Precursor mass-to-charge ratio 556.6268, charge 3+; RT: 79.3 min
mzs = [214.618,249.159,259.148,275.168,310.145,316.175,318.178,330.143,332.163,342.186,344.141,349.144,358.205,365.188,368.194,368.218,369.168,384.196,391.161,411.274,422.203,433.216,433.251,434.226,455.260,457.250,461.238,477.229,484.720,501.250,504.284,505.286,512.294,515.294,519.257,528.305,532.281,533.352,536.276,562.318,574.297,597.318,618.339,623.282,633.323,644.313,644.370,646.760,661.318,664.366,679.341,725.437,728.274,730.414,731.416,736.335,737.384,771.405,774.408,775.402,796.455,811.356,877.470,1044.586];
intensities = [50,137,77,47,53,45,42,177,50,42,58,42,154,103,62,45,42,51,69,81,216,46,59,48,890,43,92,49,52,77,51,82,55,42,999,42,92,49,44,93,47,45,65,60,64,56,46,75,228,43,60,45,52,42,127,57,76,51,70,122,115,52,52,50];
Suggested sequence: YIPSYLAELVPM[Oxidation]QK
Confidence: 99%
Modifications: oxidation on M12 | Chemical formula: C78H122N16O22S | Theoretical neutral mass: 1666.8640 Da | Error: -3.3 ppm | Bonds covered: 8 of 13 | Stretches of unproven order: Y1-S4, A7-E8, Q13-K14
Identified fragments: 249.159 is a_2+ | 259.148 is b_2-H2O+ | 275.168 is y_2+ | 358.205 is y_3-CH4SO+ | 422.203 is y_3+ | 455.260 is y_4-CH4SO+ | 457.250 is y_8-H2O++ | 461.238 is b_4+ | 477.229 is internal YLAE | 501.250 is y_4-H2O+ | 519.257 is y_4+ | 618.339 is y_5+ | 661.318 is internal PSYLAE | 731.416 is y_6+ | 737.384 is b_6+ | 796.455 is y_7-CH4SO+ | 1044.586 is y_9+

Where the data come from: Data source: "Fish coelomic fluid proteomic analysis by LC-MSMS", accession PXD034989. The proteins had been digested by trypsin. Mass spectrometer used: timsTOF Pro.